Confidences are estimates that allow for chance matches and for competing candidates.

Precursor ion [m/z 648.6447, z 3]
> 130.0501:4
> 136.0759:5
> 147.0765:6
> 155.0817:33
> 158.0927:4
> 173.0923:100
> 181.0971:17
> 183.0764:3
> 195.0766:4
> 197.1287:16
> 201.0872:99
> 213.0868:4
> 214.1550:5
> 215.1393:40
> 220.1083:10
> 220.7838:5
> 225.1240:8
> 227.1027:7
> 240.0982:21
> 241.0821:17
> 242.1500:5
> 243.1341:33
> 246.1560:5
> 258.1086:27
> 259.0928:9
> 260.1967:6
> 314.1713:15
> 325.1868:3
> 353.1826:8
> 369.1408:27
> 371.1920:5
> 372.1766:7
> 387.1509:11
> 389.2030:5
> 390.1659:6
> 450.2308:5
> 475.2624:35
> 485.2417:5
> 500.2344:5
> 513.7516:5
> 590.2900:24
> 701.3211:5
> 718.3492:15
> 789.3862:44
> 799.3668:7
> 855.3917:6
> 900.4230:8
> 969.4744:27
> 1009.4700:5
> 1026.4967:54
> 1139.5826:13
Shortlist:
1. (+57.02)-AELEEQLGPMAQDTQAR (confidence 60%)
2. AE(+57.02)LEEQLGPMAQDTQAR (confidence 10%)
3. another sequence or form (confidence 30%)
What each peak is, assuming the first:
y1-NH3	158.0927
b2-H2O	240.0982
y2	246.1560
b2	258.1086
b3-H2O	353.1826
EEQ-H2O internal	369.1408
b3	371.1920
ELE internal	372.1766
EEQ internal	387.1509
y4	475.2624
b4	500.2344
y5	590.2900
y6-NH3	701.3211
y6	718.3492
y7	789.3862

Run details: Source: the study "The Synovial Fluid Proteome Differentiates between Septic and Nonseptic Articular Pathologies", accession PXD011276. The sample analysed here came from Equus caballus. Recorded for this sample: material: synovial fluid; health: osteochondrosis; extract: ProteoMiner low-abundance protein enrichment, on-bead tryptic digest. enzyme=trypsin. Spectra from Q Exactive.